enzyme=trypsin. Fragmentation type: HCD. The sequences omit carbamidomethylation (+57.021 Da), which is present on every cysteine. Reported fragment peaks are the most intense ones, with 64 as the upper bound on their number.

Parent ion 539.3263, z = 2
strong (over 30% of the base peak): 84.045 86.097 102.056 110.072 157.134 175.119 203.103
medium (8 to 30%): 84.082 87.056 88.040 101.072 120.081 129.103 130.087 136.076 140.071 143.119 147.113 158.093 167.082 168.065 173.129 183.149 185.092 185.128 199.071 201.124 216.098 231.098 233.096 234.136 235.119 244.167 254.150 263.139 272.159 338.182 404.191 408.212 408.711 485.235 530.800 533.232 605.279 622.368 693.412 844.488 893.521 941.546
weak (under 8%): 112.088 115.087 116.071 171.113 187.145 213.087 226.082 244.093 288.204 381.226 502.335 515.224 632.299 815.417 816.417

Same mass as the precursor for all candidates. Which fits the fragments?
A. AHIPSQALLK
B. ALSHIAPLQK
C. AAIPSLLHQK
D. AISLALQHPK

The answer is D.

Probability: 99%
Fragment ions: 86.097 is imm. L/I, 110.072 is imm. H, 157.134 is a2, 84.045 is imm. Q-NH3, 147.113 is y1, 129.103 is y1-H2O, 185.128 is b2, 84.082 is imm. K-NH3, 893.521 is y8, 693.412 is y6, 272.159 is b3, 101.072 is imm. Q, 130.087 is y1-NH3, 622.368 is y5, 244.167 is y2, 254.150 is b3-H2O, 381.226 is y3